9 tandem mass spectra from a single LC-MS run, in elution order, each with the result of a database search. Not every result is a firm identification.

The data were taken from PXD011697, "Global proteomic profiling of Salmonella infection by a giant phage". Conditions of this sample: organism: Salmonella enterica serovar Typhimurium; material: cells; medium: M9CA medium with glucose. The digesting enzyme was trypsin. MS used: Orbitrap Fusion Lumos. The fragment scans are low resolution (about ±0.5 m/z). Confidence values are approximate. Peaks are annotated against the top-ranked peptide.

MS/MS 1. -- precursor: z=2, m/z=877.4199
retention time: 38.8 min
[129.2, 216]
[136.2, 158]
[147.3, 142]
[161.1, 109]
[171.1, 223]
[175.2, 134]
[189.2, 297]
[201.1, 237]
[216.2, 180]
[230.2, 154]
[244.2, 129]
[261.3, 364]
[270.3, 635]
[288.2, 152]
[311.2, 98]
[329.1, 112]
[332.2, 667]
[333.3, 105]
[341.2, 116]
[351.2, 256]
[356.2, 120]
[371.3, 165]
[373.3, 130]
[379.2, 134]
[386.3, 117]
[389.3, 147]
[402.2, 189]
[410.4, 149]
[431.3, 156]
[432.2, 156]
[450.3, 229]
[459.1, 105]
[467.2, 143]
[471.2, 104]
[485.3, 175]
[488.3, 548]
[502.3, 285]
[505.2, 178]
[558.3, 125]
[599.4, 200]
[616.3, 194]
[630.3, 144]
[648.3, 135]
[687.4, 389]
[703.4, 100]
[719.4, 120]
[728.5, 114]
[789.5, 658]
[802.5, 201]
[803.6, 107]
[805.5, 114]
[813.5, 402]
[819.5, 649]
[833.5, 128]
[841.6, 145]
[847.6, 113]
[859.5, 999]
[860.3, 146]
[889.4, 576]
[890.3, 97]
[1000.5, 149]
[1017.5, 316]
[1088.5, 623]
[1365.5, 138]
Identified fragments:
mz,ion
147.3,y1 +K
261.3,y2 +N
332.2,y3 +A
431.3,y4 +V
488.3,y5 +G
616.3,y6 +Q
687.4,y7 +A
802.5,y8 +D
889.4,y9 +S
1017.5,y10 +Q
1088.5,y11 +A
189.2,b2 +ST
288.2,b3 +V
389.3,b4 +T
129.2,y1-18
599.4,y6-17
1000.5,y10-17
171.1,b2-18
270.3,b3-18
371.3,b4-18
485.3,b6-18
648.3,b7-18
719.4,b8-18
161.1,a2
136.2,imm Y
803.6,y8 isotope
890.3,y9 isotope
Shortlist:
1. STVTGGYAQSDAQGVANK, 0.99
Precursor error: -1.5 ppm
Matched intensity: 49%
Backbone bonds with an ion: 14 of 17

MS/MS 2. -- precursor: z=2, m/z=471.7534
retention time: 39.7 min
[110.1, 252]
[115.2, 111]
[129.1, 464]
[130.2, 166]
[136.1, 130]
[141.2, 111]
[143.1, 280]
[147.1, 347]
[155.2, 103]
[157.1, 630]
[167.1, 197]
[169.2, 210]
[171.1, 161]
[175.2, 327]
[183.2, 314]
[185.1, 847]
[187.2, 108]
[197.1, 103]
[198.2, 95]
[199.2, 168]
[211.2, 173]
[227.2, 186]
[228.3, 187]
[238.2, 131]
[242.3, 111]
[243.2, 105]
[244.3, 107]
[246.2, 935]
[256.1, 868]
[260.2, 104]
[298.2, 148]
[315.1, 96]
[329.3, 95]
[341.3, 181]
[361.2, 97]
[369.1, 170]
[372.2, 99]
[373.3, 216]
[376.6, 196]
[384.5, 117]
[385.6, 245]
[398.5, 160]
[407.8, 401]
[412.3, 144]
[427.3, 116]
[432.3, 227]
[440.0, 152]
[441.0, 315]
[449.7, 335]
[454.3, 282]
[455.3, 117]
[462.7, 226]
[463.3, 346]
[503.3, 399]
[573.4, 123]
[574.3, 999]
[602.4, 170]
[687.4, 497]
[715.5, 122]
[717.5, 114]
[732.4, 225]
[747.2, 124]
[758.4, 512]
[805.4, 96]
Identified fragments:
mz,ion
175.2,y1 +R
246.2,y2 +A
361.2,y3 +D
432.3,y4 +A
503.3,y5 +A
574.3,y6 +A
687.4,y7 +L
758.4,y8 +A
185.1,b2 +[Acetyl]-AA
256.1,b3 +A
369.1,b4 +L
167.1,b2-18
238.2,b3-18
157.1,a2
341.3,a4
228.3,a3 or y2-18
462.7,p-18^2
Shortlist:
1. [Acetyl]-AAALAAADAR, 0.80
2. other, 0.20

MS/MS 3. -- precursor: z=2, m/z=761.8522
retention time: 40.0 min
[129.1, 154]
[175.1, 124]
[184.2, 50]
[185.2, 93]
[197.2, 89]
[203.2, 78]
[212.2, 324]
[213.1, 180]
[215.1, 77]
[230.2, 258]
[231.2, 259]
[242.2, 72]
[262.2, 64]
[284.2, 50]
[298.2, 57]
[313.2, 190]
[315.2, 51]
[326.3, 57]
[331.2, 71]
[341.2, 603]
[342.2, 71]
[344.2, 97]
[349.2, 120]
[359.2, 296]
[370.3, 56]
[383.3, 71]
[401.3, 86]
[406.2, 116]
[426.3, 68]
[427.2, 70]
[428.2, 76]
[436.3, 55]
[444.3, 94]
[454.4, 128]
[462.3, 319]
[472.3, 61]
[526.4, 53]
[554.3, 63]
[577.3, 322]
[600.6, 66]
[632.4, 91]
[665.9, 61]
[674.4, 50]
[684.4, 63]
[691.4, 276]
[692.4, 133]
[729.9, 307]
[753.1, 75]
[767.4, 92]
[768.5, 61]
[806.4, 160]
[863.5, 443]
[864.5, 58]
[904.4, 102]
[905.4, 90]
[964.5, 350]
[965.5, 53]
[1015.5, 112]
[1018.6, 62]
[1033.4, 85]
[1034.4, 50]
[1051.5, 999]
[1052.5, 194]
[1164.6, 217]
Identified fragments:
mz,ion
175.1,y1 +R
262.2,y2 +S
349.2,y3 +S
462.3,y4 +L
577.3,y5 +D
692.4,y6 +N[Deamidated]
806.4,y7 +N
863.5,y8 +G
964.5,y9 +T
1051.5,y10 +S
526.4,y10^2
1164.6,y11 +I
129.1,b2 +GA
230.2,b3 +T
359.2,b4 +E
472.3,b5 +I
674.4,y6-18
212.2,b3-18
341.2,b4-18
454.4,b5-18
632.4,a7
444.3,a5 or y4-18
1033.4,y10-18 or a11
753.1,p-18^2
864.5,y8 isotope
965.5,y9 isotope
1052.5,y10 isotope
Shortlist:
1. GATEISTGNN[Deamidated]DLSSR, 0.50
2. GATEISTGN[Deamidated]NDLSSR, 0.45

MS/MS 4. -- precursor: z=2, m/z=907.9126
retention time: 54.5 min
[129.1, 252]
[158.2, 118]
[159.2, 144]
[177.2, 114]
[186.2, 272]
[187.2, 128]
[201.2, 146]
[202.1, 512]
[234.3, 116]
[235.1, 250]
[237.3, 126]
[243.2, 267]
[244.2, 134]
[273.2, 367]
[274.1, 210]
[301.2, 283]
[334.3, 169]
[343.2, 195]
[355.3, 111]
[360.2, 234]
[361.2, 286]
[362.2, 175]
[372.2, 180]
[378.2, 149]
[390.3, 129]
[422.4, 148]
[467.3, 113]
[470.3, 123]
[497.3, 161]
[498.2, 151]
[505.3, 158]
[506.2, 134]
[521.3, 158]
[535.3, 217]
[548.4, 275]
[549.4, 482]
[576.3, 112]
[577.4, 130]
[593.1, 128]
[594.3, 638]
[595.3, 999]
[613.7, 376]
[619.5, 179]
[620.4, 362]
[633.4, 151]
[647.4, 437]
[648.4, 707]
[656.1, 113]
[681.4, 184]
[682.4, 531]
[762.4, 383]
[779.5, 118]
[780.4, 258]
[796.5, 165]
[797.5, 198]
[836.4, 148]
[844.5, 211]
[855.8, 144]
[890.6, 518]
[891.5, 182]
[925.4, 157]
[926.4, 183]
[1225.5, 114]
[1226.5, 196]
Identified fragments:
mz,ion
177.2,y2 +AS
378.2,y4 +SN
890.6,y9
656.1,y12^2 +KYE
129.1,b2 +GA
243.2,b3 +N
390.3,b4 +F
505.3,b5 +D
633.4,b6 +K
796.5,b7 +Y
925.4,b8 +E
1225.5,b11 +GQD
613.7,b11^2
159.2,y2-18
273.2,y3-18
360.2,y4-18
361.2,y4-17
372.2,b4-18
779.5,b7-17
891.5,y9 isotope
Shortlist:
1. GANFDKYEGQDIVSNAS, 0.99
Precursor error: -0.7 ppm
Matched intensity: 27%
Backbone bonds with an ion: 10 of 16

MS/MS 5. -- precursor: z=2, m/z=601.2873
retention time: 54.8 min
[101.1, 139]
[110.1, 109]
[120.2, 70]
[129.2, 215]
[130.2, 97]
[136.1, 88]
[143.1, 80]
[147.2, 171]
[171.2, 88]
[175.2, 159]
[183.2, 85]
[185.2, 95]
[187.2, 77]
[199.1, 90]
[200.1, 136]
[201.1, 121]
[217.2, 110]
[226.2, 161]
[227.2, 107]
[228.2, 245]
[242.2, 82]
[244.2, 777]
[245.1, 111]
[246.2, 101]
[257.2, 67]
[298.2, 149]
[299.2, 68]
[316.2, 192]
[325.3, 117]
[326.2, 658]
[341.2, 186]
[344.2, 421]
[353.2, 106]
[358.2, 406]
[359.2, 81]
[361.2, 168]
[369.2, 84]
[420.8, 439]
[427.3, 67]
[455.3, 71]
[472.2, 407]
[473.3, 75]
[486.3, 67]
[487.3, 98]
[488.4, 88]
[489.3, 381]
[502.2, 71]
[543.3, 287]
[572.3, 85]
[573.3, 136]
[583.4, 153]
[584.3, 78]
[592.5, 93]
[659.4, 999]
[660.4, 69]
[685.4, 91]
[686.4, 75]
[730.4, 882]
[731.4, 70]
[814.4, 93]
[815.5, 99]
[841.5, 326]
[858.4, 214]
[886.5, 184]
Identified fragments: none made
Shortlist: no reliable match

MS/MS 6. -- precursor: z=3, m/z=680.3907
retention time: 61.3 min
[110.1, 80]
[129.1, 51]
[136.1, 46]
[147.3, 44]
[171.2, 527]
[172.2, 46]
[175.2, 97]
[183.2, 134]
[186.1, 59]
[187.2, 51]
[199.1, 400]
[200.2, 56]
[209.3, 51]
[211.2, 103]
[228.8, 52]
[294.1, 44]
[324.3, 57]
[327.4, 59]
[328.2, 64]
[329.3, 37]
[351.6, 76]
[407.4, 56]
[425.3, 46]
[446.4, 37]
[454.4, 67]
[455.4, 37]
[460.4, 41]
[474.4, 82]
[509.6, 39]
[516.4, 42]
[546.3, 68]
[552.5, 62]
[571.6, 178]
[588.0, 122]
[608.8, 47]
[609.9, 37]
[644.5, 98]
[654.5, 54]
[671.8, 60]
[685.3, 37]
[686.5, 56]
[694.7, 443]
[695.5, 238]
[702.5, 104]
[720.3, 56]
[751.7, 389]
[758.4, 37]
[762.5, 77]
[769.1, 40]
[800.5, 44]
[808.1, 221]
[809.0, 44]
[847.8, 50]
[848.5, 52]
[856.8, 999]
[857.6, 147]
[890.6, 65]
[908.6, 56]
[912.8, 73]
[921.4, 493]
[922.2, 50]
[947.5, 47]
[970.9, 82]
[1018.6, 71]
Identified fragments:
mz,ion
175.2,y1 +R
516.4,y4 +ANR
702.5,y6 +SV
588.0,y10^2
644.5,y11^2 +L
694.7,y12^2 +T
751.7,y13^2 +I
808.1,y14^2 +L
856.8,y15^2 +P
571.6,y15^3
921.4,y16^2 +E
970.9,y17^2 +V
199.1,b2 +VV
328.2,b3 +E
425.3,b4 +P
762.5,b14^2
407.4,b4-18
171.2,a2
Shortlist:
1. VVEPLITLAK[Carbamidomethyl]TDSVANRR, 0.70
2. other, 0.30

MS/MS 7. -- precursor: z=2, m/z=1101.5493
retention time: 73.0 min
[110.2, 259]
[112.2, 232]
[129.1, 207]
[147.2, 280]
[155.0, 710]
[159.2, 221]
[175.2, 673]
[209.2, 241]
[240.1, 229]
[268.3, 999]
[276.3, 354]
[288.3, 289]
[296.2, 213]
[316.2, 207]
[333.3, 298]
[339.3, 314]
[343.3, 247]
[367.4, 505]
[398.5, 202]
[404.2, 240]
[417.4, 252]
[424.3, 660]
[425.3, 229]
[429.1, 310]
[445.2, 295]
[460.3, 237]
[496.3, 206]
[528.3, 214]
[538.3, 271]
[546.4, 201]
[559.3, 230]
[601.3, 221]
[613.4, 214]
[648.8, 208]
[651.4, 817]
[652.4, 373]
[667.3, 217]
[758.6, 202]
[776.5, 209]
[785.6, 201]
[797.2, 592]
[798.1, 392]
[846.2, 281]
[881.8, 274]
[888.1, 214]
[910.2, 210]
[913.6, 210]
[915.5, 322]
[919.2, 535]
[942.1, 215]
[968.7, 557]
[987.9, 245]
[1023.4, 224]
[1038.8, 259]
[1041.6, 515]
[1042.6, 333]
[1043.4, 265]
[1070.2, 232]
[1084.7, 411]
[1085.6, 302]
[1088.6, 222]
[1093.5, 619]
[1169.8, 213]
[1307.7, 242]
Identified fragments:
mz,ion
175.2,y1 +R
288.3,y2 +L
538.3,y4 +SY
651.4,y5 +L
913.6,y7 +FD
1041.6,y9 +GA
1169.8,y10 +Q
797.2,y14^2
155.0,b2 +[Delta:H(2)C(2)]-AG
268.3,b3 +I
367.4,b4 +V
424.3,b5 +G
667.3,b8 +ADG
776.5,b16^2
240.1,a3
339.3,a4
110.2,imm H
425.3,b5 isotope
652.4,y5 isotope
1042.6,y9 isotope
Shortlist:
1. [Delta:H(2)C(2)]-AGIVGADGQTHQGAFDLSYLR, 0.90
Precursor error: -1.1 ppm
Matched intensity: 42%
Backbone bonds with an ion: 13 of 20

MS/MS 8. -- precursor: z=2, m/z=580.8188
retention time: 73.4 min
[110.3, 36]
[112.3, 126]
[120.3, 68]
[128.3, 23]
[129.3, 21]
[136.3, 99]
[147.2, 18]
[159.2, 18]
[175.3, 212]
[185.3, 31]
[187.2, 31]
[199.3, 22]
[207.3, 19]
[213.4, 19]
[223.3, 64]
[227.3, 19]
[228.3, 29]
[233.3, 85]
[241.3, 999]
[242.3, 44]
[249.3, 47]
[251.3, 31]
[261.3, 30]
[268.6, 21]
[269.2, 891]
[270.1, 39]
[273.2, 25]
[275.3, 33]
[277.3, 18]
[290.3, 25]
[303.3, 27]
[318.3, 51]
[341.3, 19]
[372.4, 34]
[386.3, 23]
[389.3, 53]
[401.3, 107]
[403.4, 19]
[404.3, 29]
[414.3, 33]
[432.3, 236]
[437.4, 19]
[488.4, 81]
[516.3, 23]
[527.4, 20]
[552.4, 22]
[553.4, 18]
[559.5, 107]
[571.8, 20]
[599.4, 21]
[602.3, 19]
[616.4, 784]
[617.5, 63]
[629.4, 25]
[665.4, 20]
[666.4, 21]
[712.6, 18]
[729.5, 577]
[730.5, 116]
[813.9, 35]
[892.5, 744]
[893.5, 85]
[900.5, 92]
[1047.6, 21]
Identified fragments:
mz,ion
175.3,y1 +R
290.3,y2 +D
389.3,y3 +V
488.4,y4 +V
559.5,y5 +A
616.4,y6 +G
729.5,y7 +L
892.5,y8 +Y
269.2,b2 +[Delta:H(2)C(2)]-EL
432.3,b3 +Y
273.2,y2-17
372.4,y3-17
599.4,y6-17
251.3,b2-18
414.3,b3-18
527.4,b4-18
128.3,a1
241.3,a2
404.3,a3
136.3,imm Y
617.5,y6 isotope
730.5,y7 isotope
893.5,y8 isotope
Shortlist:
1. [Delta:H(2)C(2)]-ELYLGAVVDR, 0.55
2. other, 0.45

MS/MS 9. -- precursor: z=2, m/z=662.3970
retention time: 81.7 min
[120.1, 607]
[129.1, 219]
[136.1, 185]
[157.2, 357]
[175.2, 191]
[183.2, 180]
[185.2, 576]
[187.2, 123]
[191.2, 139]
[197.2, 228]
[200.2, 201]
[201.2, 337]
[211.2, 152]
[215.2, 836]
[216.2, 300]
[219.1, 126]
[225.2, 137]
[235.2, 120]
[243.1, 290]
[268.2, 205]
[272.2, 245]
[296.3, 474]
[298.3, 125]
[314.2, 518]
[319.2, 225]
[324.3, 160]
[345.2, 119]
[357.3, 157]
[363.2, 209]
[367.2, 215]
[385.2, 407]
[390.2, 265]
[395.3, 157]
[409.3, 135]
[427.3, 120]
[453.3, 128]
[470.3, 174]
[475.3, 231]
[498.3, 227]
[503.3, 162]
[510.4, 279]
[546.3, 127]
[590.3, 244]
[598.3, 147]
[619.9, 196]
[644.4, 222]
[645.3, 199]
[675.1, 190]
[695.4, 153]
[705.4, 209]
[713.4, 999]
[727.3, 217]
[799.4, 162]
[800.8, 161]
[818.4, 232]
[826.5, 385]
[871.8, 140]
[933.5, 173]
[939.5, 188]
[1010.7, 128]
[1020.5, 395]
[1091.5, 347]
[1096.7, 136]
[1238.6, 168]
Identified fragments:
mz,ion
319.2,y3 +N[Deamidated]GK
390.2,y4 +A
503.3,y5 +L
713.4,y7 +PL
826.5,y8 +L
939.5,y9 +L
1010.7,y10 +A
185.2,b2 +LA
314.2,b3 +E
385.2,b4 +A
498.3,b5 +L
129.1,y1-18
187.2,y2-17
296.3,b3-18
367.2,b4-18
157.2,a2
357.3,a4 or y7^2
470.3,a5 or y9^2
Shortlist:
1. LAEALLPLLAN[Deamidated]GK, 0.90
Precursor error: -1.1 ppm
Matched intensity: 37%
Backbone bonds with an ion: 8 of 12